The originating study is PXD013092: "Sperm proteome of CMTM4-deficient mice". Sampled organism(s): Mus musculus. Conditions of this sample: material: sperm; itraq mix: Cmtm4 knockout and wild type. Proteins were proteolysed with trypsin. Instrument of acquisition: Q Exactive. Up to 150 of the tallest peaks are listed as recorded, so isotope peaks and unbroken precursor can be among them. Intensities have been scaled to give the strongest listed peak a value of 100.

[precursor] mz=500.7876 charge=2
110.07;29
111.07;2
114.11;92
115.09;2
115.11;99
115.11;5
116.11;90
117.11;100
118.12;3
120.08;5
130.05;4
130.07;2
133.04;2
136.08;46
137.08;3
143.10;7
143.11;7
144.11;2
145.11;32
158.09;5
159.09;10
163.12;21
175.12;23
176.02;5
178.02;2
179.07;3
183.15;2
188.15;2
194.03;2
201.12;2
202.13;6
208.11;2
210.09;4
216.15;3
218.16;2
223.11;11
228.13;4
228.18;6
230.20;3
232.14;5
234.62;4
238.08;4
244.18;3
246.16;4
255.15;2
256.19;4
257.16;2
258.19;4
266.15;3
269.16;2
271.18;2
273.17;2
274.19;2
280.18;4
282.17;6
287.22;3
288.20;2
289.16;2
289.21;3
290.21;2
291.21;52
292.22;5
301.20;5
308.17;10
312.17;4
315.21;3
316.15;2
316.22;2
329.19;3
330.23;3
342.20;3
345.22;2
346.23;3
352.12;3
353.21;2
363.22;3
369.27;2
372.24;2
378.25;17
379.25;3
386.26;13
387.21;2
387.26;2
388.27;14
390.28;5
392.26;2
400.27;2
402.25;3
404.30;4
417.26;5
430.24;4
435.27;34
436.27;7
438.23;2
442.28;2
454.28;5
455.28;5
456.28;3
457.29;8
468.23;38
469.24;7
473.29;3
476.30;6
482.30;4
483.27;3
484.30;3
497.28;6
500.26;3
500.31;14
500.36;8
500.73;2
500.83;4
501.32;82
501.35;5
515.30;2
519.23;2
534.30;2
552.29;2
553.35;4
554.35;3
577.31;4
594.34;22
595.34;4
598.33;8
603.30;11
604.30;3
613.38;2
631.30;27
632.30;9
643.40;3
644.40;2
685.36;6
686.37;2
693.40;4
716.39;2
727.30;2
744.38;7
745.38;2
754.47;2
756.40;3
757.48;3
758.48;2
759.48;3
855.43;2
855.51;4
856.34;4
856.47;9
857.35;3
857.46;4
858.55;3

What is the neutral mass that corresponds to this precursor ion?
Subtract 1.00728 from the m/z and multiply the result by 2: 999.561 Da.

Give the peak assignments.
175.12 y1; 232.14 y2; 329.19 y3; 497.28 y5; 594.34 y6; 693.40 y7; 308.17 b1; 158.09 y1-NH3; 312.17 y3-NH3; 577.31 y6-NH3; 289.16 y6-NH3^2; 280.18 a1; 476.30 a3; 136.08 imm Y; 145.11 tag ion; 114.11 tag reporter; 115.11 tag reporter; 115.11 tag reporter; 116.11 tag reporter; 117.11 tag reporter; 118.12 tag reporter 13C; 137.08 imm Y 13C; 595.34 y6 13C

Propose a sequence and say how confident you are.
(itraq4)-YVPPAPGR - very high

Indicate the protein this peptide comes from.
Filamin-B (Flnb, Q80X90), residues 811 to 818.

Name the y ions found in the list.
y1, y2, y3, y5, y6 and y7.

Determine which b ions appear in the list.
b1.

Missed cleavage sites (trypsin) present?
Count: 0.